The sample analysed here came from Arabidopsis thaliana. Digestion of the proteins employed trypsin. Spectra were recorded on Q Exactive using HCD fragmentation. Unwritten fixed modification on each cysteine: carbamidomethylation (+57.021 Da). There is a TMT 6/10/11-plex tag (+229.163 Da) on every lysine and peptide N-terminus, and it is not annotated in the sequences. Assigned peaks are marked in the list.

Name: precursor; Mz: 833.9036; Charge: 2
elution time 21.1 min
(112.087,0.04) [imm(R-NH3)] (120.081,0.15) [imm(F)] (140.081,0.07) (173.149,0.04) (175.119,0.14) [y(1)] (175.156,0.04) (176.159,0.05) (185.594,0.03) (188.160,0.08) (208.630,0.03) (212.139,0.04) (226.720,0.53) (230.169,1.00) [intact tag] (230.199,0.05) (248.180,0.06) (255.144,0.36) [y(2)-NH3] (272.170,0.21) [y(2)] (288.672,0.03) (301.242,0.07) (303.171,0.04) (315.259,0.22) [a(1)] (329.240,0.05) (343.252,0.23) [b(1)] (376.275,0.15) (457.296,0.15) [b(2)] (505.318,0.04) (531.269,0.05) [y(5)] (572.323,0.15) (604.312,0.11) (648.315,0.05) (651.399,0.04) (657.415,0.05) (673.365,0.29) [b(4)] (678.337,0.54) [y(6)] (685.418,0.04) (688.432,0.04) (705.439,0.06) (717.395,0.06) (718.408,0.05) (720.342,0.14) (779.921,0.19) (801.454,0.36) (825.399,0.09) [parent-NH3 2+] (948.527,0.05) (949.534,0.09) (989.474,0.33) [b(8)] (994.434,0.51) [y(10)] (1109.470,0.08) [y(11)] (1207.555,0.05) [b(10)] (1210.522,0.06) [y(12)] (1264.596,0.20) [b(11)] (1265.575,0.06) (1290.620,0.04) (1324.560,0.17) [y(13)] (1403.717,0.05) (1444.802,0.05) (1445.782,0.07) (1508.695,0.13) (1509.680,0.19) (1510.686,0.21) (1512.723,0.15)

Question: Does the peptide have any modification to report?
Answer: Yes. On the peptide: deamidation on N4.

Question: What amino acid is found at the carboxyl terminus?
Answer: Arginine, symbol R.

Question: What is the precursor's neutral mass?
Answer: That works out to 1665.793 Da: (m/z − 1.00728) × 2.

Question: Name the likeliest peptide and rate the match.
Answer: INTN[+0.9840]GGSDFAGMPR
Conf.: 99%

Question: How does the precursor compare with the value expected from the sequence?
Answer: By calculation the m/z is 833.9065, which means an error of -3.4 ppm.

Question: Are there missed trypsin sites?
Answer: It has none.